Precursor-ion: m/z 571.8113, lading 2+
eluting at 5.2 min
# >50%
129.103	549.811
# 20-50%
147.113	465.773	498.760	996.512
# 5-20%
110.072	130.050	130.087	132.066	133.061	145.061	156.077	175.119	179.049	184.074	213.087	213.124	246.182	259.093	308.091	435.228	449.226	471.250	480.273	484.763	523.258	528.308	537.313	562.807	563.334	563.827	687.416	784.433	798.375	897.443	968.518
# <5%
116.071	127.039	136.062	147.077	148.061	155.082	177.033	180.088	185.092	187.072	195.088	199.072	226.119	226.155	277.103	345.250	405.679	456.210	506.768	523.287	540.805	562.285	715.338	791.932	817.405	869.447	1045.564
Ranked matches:
- PDKDRGEVVK (almost certain)
Molecular formula: C48H83N15O17; Calculated monoisotopic mass: 1141.6091 Da; Precursor mass error: -1.0 ppm; Bonds covered: 6 of 9; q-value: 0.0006; From protein: Acyl-coenzyme A synthetase ACSM1, mitochondrial (Acsm1, Q91VA0); Protein positions: 499-508
What each peak is: 147.113 -> y1, 246.182 -> y2, 345.250 -> y3, 687.416 -> y6, 465.773 -> y8 2+, 1045.564 -> y9, 523.287 -> y9 2+, 213.087 -> b2, 456.210 -> b4, 798.375 -> b7, 897.443 -> b8, 449.226 -> b8 2+, 996.512 -> b9, 498.760 -> b9 2+, 129.103 -> y1-H2O, 130.087 -> y1-NH3, 784.433 -> y7-H2O, 185.092 -> a2, 869.447 -> a8, 968.518 -> a9, 562.807 -> p-H2O 2+

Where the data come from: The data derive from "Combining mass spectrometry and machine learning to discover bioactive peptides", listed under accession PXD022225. Taxonomy: Mus musculus. These peptides were analyzed without prior protease digestion. Dissociation method: HCD.